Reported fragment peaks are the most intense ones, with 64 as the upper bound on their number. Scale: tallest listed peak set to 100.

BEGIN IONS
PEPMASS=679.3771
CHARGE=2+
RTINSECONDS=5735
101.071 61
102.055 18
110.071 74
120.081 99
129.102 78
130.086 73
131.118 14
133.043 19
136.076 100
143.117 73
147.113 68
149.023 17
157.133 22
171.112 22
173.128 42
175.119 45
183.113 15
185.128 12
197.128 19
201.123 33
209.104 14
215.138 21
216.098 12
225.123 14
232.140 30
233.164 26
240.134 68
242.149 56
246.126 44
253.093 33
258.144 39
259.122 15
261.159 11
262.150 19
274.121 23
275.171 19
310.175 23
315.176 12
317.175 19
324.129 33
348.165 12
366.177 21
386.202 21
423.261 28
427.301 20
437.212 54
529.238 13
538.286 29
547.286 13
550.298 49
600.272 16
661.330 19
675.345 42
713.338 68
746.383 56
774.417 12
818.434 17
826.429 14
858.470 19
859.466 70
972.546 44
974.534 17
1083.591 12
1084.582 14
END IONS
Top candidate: GSIQILAHDLYK (almost certain)
Calculated monoisotopic mass: 1356.7402 Da; Matched intensity: 48%; Cleavages seen: 9 of 11; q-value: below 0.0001
Fragment ions:
136.08 → Imm-Y
129.10 → y1-H2O
110.07 → Imm-H
130.09 → y1-NH3
859.47 → y7
240.13 → b3-H2O
147.11 → y1
101.07 → Imm-Q
746.38 → y6
437.21 → internal-LAHD
972.55 → y8
675.35 → y5
258.14 → b3
324.13 → internal-AHD
538.29 → y4
423.26 → y3
310.18 → y2
386.20 → b4
366.18 → internal-HDL
529.24 → internal-HDLY
1083.59 → y9-NH3

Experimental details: Sampled organism(s): Schistosoma mansoni. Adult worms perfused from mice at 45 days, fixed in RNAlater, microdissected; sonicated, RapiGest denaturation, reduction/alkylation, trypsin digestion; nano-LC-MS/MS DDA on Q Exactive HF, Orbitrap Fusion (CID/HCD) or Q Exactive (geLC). Sample conditions: material: male posterior third (back end); time: adult, 45 days after mouse infection; sex: male. Digest: trypsin.